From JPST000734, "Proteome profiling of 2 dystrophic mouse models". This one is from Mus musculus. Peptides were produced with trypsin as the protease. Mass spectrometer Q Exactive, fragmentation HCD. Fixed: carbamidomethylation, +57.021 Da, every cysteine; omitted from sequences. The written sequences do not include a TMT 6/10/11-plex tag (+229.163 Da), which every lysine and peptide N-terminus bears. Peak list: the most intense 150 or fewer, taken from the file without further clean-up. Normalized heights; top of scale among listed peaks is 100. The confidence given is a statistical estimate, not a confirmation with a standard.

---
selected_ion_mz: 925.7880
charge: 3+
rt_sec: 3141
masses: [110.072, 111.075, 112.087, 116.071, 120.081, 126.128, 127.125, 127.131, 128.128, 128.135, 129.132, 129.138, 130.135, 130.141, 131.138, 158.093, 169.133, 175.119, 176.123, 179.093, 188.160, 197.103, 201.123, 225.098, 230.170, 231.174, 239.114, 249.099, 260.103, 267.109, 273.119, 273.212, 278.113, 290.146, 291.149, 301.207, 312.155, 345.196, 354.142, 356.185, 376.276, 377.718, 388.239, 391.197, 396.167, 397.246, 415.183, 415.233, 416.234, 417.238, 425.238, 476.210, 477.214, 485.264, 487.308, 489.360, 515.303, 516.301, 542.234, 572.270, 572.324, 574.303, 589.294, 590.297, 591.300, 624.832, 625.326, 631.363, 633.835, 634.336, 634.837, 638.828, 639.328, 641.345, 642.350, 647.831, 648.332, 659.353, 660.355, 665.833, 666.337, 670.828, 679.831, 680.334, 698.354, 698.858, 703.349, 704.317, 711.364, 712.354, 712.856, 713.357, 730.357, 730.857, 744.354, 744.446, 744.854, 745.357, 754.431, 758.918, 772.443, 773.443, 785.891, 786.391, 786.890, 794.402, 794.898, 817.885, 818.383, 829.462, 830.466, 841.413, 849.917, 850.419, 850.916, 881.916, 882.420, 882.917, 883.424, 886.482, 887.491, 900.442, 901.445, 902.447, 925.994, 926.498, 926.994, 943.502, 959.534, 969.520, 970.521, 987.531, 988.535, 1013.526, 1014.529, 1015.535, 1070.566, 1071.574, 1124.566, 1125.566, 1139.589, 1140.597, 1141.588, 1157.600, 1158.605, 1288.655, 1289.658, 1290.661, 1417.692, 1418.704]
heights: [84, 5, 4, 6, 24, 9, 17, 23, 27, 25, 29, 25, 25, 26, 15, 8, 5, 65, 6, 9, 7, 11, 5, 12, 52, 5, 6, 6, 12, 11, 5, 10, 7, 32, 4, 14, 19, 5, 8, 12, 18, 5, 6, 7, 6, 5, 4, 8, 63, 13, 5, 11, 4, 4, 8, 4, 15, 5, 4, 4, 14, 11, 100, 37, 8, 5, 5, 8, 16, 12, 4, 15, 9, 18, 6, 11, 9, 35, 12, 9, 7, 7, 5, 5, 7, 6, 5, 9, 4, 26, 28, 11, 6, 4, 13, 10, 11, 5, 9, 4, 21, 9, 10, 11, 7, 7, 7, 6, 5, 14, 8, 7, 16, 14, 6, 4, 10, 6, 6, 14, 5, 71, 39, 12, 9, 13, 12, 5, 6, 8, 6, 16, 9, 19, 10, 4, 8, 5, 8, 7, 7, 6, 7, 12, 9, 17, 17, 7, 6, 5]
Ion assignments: 110.072 -> imm(H), 111.075 -> imm(H) isotope, 112.087 -> imm(R-NH3), 120.081 -> imm(F), 126.128 -> reporter, 127.125 -> reporter, 127.131 -> reporter, 128.128 -> reporter, 128.135 -> reporter, 129.132 -> reporter, 129.138 -> reporter, 130.135 -> reporter, 130.141 -> reporter, 131.138 -> reporter, 158.093 -> y1-NH3, 175.119 -> y1, 176.123 -> y1 isotope, 197.103 -> SH-CO internal, 201.123 -> SI internal, 225.098 -> SH internal, 230.170 -> cleaved tag, 231.174 -> cleaved tag isotope, 239.114 -> HE-CO internal, 249.099 -> HE-H2O internal, 267.109 -> HE internal, 273.119 -> y2-NH3, 273.212 -> a1, 290.146 -> y2, 291.149 -> y2 isotope, 301.207 -> b1, 312.155 -> PVD internal, 354.142 -> SHE internal, 388.239 -> a2, 415.183 -> DIGE internal, 416.234 -> b2, 417.238 -> b2 isotope, 425.238 -> LPVD internal, 476.210 -> y4, 477.214 -> y4 isotope, 487.308 -> a3, 515.303 -> b3, 516.301 -> b3 isotope, 542.234 -> HEFQ internal, 572.270 -> y5-NH3, 572.324 -> b4, 589.294 -> y5, 590.297 -> y5 isotope, 591.300 -> y5 2nd isotope, 631.363 -> a5, 641.345 -> b5-H2O, 642.350 -> b5-H2O isotope, 659.353 -> b5, 660.355 -> b5 isotope, 670.828 -> b12-H2O^2, 679.831 -> b12^2, 680.334 -> b12^2 isotope, 704.317 -> y6, 744.354 -> b13^2, 744.446 -> a6, 744.854 -> b13^2 isotope, 745.357 -> b13^2 2nd isotope, 754.431 -> b6-H2O, 772.443 -> b6, 773.443 -> b6 isotope, 817.885 -> b14^2, 818.383 -> b14^2 isotope, 829.462 -> b7, 830.466 -> b7 isotope, 881.916 -> b15^2, 886.482 -> b8, 887.491 -> b8 isotope, 900.442 -> y8, 901.445 -> y8 isotope, 902.447 -> y8 2nd isotope, 959.534 -> a9, 969.520 -> b9-H2O, 970.521 -> b9-H2O isotope, 987.531 -> b9, 988.535 -> b9 isotope, 1013.526 -> y9, 1014.529 -> y9 isotope, 1015.535 -> y9 2nd isotope, 1070.566 -> b10-CH4SO, 1071.574 -> b10-CH4SO isotope, 1124.566 -> y10-NH3, 1125.566 -> y10-NH3 isotope, 1141.588 -> y10, 1157.600 -> b11-CH4SO, 1158.605 -> b11-CH4SO isotope, 1288.655 -> y11, 1289.658 -> y11 isotope, 1290.661 -> y11 2nd isotope, 1417.692 -> y12, 1418.704 -> y12 isotope
Putative IDs:
1. ADVGSIGGTM[+15.9949]SHEFQLPVDIGEDR (confident)
Elemental formula: C115[13C]4H188N31[15N]O42S | Calculated monoisotopic mass: 2774.3384 Da | Mass error: +1.4 ppm | Bonds covered: 19 of 23 | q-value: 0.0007 | Source protein: Probable proline--tRNA ligase, mitochondrial (Pars2, Q8CFI5) | Protein positions: 246-269 | Stretches of unproven order: M10-H12, P17-V18, G21-E22